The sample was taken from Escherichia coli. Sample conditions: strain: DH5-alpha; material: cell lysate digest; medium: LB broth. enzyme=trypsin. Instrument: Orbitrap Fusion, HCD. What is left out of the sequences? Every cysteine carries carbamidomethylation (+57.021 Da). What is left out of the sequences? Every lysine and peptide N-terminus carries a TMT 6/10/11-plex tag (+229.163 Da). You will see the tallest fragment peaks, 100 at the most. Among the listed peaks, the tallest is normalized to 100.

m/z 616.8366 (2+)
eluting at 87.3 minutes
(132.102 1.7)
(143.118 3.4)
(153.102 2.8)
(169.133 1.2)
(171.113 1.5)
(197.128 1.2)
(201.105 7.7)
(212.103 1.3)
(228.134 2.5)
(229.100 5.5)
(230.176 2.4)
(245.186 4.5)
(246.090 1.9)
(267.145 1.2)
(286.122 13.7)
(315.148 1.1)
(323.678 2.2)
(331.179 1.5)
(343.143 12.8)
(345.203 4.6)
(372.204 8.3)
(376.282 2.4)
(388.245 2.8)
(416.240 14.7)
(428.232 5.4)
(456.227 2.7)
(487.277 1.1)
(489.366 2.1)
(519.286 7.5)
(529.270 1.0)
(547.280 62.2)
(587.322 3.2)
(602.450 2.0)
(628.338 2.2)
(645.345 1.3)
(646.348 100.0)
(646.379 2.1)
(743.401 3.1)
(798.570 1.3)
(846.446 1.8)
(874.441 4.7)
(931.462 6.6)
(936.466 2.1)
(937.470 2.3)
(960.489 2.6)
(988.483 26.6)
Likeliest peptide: DAMVPMGGLL
Posterior probability: 99%
Chemical formula: C51[13C]4H94N11[15N]O15S2
Theoretical neutral mass: 1231.6508 Da
Precursor error: +6.4 ppm
Protein: Tryptophanase (tnaA, Q8XB34)
Position in protein: 271-280
Species: Escherichia coli
Specificity: one end was not made by the enzyme
Residues the ladder does not order: none
Fragment assignments: y1 = 132.102, y2 = 245.186, y6 = 587.322, b1 = 345.203, b2 = 416.240, b3 = 547.280, b4 = 646.348, b5 = 743.401, b6 = 874.441, b7 = 931.462, b8 = 988.483, b3-H2O = 529.270, b4-H2O = 628.338, a2 = 388.245, a3 = 519.286, a6 = 846.446, a8 = 960.489, GL-CO internal = 143.118, VP-CO internal = 169.133, GL internal = 171.113, VP internal = 197.128, PM-CO internal = 201.105, GGL internal = 228.134, PM internal = 229.100, MGG internal = 246.090, PMG internal = 286.122, PMGG internal = 343.143, PMGGL internal = 456.227